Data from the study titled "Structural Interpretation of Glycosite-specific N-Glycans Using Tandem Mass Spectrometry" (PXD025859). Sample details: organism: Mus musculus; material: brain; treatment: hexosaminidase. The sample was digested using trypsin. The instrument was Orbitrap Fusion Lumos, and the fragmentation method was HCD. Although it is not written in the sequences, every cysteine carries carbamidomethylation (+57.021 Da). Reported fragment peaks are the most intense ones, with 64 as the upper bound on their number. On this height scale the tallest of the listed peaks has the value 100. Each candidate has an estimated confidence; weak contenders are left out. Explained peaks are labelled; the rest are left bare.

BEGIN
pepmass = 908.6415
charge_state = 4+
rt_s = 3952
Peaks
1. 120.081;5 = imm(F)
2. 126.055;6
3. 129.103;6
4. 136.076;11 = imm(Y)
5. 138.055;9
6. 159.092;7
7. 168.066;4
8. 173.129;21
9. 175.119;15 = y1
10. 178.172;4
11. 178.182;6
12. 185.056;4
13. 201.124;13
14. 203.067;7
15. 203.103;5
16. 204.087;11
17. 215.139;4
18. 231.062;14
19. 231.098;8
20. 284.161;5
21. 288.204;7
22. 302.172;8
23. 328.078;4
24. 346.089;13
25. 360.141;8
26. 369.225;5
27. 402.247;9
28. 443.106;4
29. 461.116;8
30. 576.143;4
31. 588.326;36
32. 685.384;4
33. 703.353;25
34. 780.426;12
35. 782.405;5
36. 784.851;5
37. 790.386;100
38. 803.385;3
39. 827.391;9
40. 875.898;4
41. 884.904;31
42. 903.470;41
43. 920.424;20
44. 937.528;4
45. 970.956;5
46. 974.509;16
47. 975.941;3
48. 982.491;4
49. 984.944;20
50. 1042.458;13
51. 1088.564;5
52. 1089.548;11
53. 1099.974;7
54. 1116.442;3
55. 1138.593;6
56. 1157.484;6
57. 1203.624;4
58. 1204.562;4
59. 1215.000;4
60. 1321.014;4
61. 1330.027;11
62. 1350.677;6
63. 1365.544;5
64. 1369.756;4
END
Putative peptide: (pyro)-QYTQSEIDFLLSCAEADENDMFNYIDFVDR
Probability correct: 0.55
Measured neutral mass: 3630.537 Da